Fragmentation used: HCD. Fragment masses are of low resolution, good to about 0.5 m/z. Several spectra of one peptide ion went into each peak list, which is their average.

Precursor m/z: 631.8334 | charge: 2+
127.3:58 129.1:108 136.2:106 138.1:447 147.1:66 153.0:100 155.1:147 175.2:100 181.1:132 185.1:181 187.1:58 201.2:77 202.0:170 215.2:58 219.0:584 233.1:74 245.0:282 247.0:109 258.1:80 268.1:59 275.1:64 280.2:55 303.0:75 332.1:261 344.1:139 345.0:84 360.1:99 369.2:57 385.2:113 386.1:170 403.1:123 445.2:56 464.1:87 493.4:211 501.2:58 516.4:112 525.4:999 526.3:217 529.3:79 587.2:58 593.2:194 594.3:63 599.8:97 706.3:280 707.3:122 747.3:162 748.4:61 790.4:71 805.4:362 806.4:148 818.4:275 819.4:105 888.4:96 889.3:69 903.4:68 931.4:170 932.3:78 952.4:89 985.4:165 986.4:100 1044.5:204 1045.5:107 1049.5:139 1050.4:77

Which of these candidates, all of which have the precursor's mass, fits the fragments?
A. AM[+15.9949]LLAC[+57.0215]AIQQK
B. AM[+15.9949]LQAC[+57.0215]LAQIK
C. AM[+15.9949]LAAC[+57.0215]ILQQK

AM[+15.9949]LLAC[+57.0215]AIQQK (A). The b and y ion matches total 12 for A, 5 for B and 9 for C.

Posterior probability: 0.99
Explained peaks: b2 (219.0), y7 (818.4), b3 (332.1), y9 (1044.5), y3-17 (386.1), y8 (931.4), y6 or b7 (747.3), y3 (403.1), y3-18 (385.2), y9+i (1045.5), y7+i (819.4), y2-17 (258.1), y8+i (932.3), y1 (147.1), y2 (275.1), y5 (587.2), b4 (445.2)